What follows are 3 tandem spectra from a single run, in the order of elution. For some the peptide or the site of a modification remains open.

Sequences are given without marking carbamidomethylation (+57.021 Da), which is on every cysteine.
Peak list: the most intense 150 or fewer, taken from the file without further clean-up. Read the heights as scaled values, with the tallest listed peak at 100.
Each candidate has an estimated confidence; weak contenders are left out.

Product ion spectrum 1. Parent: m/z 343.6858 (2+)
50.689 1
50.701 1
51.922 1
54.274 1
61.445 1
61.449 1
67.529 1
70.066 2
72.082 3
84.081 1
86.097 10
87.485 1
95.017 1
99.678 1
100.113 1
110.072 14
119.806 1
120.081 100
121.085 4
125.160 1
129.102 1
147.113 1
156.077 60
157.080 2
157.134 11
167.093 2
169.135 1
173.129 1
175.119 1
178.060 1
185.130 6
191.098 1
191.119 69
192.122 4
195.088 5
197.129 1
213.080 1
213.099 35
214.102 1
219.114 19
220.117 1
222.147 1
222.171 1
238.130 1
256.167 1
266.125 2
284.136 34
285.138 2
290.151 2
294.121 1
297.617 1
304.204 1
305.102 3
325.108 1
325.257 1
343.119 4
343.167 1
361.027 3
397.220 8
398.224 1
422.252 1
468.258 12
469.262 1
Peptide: AFAIAGH
Certainty: firm
Mass error: +3.3 ppm
Protein match: Acetyl-CoA hydrolase (SMACR_09176, A0A8S8ZFY2)
Residues: 251-257
Observed mass: 685.357 Da
Peak identities: 156.077 = y1; 213.099 = y2; 284.136 = y3; 397.220 = y4; 468.258 = y5; 219.114 = b2; 290.151 = b3; 195.088 = y2-H2O; 266.125 = y3-H2O; 191.119 = a2; 157.134 = int AI-CO; 185.130 = int AI; 256.167 = int AIA; 86.097 = Imm-L/I; 110.072 = Imm-H; 120.081 = Imm-F; 121.085 = Imm-F isotope; 157.080 = y1 isotope; 192.122 = a2 isotope; 214.102 = y2 isotope; 220.117 = b2 isotope; 285.138 = y3 isotope; 398.224 = y4 isotope; 469.262 = y5 isotope

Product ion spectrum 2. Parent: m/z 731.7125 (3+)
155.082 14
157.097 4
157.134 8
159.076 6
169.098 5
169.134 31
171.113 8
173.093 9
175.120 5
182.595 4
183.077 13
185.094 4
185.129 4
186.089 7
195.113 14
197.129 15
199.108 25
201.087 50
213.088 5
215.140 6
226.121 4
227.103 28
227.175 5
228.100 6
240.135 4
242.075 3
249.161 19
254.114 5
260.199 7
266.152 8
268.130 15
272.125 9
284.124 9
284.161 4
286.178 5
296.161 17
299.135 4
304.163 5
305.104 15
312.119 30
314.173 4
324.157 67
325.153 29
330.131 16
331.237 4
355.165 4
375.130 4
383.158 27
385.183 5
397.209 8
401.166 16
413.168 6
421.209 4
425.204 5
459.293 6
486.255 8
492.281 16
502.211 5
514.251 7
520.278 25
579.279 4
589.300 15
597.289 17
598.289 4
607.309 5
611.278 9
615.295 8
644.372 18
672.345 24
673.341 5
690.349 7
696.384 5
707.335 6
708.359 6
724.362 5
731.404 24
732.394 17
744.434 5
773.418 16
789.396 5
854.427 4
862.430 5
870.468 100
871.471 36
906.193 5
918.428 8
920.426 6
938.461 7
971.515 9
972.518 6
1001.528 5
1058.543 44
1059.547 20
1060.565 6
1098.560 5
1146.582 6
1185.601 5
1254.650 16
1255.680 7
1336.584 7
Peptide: EAEALTPPEPVSTPEGQQAIK via the M+1 peak
Certainty: firm
Protein match: Dihydrolipoamide acetyltransferase component of pyruvate dehydrogenase complex (SMACR_04361, A0A8S9A1K4)
Residues: 161-181
Observed mass: 2192.116 Da (M+1 peak)
Peak identities: 260.199 = y2; 331.237 = y3; 459.293 = y4; 644.372 = y6; 773.418 = y7; 870.468 = y8; 971.515 = y9; 486.255 = y9++; 1058.543 = y10; 1254.650 = y12; 201.087 = b2; 330.131 = b3; 401.166 = b4; 514.251 = b5; 615.295 = b6; 938.461 = b9; 314.173 = y6-NH3++; 183.077 = b2-H2O; 312.119 = b3-H2O; 383.158 = b4-H2O; 597.289 = b6-H2O; 920.426 = b9-H2O; 173.093 = a2; 254.114 = int AEA-H2O; 266.152 = int PVS-H2O; 272.125 = int AEA; 284.124 = int PEG; 284.161 = int PVS; 286.178 = int ALT; 296.161 = int TPP; 324.157 = int PPE; 385.183 = int GQQA; 421.209 = int PPEP; 425.204 = int TPPE; 520.278 = int PPEPV; 607.309 = int PPEPVS; 611.278 = int PEGQQA; 598.289 = b6-H2O isotope; 871.471 = y8 isotope; 972.518 = y9 isotope; 1059.547 = y10 isotope

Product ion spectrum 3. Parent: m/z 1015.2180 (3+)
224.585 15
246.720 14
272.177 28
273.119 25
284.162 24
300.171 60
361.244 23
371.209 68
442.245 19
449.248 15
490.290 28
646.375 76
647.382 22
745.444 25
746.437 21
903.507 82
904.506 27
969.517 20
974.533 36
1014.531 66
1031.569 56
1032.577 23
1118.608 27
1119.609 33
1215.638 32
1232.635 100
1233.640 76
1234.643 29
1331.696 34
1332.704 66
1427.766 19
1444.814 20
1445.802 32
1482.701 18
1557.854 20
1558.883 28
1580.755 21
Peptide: LWAASGQAALESANILLVNSGAGTVGVETLK via the M+3 peak
Certainty: tentative
Alternatives: LWAASGQAALESAN[Deamidated]ILLVNSGAGTVGVETLK via the M+2 peak - tentative
Protein match: NEDD8-activating enzyme E1 regulatory subunit (SMACR_03792, A0A8S9A5Z7)
Residues: 29-59
Observed mass: 3042.632 Da (M+3 peak)
Peak identities, taking the likeliest candidate: 361.244 = y3; 490.290 = y4; 646.375 = y6; 745.444 = y7; 903.507 = y9; 974.533 = y10; 1031.569 = y11; 1118.608 = y12; 1232.635 = y13; 1331.696 = y14; 1444.814 = y15; 1557.854 = y16; 300.171 = b2; 371.209 = b3; 442.245 = b4; 969.517 = b10; 1215.638 = y13-NH3; 1427.766 = y15-NH3; 1119.609 = y23-H2O++; 272.177 = a2; 273.119 = int SGQ; 647.382 = y6 isotope; 904.506 = y9 isotope; 1032.577 = y11 isotope; 1233.640 = y13 isotope; 1234.643 = y13 2nd isotope; 1332.704 = y14 isotope

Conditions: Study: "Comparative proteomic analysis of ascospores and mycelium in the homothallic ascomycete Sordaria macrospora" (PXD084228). The sample material stems from Sordaria macrospora. The study compares the proteomes of wild-type Sordaria macrospora sexual spores (ascospores) and vegetative mycelium to understand spore stress resistance. Three biological replicates per stage were analysed by label-free quantitative LC-MS after gel fractionation of each sample. Sample details: genotype: wild type; medium: SWG medium. The protease here was trypsin. MS2 spectra: HCD, acquired on Q Exactive HF.